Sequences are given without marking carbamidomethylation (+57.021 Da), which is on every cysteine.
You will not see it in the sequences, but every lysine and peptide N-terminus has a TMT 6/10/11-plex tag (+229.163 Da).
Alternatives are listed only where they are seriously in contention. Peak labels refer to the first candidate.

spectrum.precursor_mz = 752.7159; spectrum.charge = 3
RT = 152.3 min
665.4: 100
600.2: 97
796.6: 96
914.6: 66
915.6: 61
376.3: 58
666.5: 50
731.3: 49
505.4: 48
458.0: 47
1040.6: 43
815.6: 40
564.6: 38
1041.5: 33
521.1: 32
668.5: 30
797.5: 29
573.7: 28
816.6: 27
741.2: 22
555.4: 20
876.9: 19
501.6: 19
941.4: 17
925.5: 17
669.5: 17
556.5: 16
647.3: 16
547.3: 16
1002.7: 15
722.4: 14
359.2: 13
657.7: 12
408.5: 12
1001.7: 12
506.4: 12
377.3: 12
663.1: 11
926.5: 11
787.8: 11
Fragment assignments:
m/z 359.2: b_1
m/z 376.3: y_1
m/z 377.3: y_1+i
m/z 408.5: b_5²⁺
m/z 505.4: y_2
m/z 506.4: y_2+i
m/z 521.1: b_8-H2O²⁺ or y_6²⁺
m/z 555.4: b_3
m/z 564.6: b_9-H2O²⁺
m/z 573.7: b_9²⁺
m/z 600.2: y_8²⁺ or b_10-H2O²⁺
m/z 647.3: y_3-H2O
m/z 665.4: y_3
m/z 668.5: b_4
m/z 669.5: b_4+i
m/z 731.3: b_12²⁺
m/z 796.6: b_13²⁺
m/z 815.6: b_5
m/z 876.9: b_14²⁺
m/z 914.6: b_6
m/z 925.5: y_5
m/z 926.5: y_5+i
m/z 1001.7: b_7
m/z 1040.6: y_6
m/z 1041.5: y_6+i
Ranking:
  EPVLFVSGSADEMCEK: 99%
Modified residues: only the fixed ones | Molecular formula: C92[13C]8H160N20[15N]2O32S2 | Precursor mass error: +1.7 ppm | Bonds covered: 13 of 15 | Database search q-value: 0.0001 | Protein match: Testis-expressed protein 30 (TEX30, Q5JUR7) | Protein positions: 153-168 | Precursor neutral mass: 2255.126 Da | Order not shown by the fragments: P2-V3, G8-S9

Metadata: Sample: Homo sapiens. Sample details: run type: fraction series; strain: Jurkat; material: cells; health: T-cell acute lymphoblastic leukemia cell line; time: 4 hours; tmt channels: vehicle (DMSO) x3, ALV1 1 µM, ALV2 1 µM; fraction: 19. The digesting enzyme was trypsin. Measured on Orbitrap Fusion Lumos (CID). Fragment tolerance: 0.5 m/z.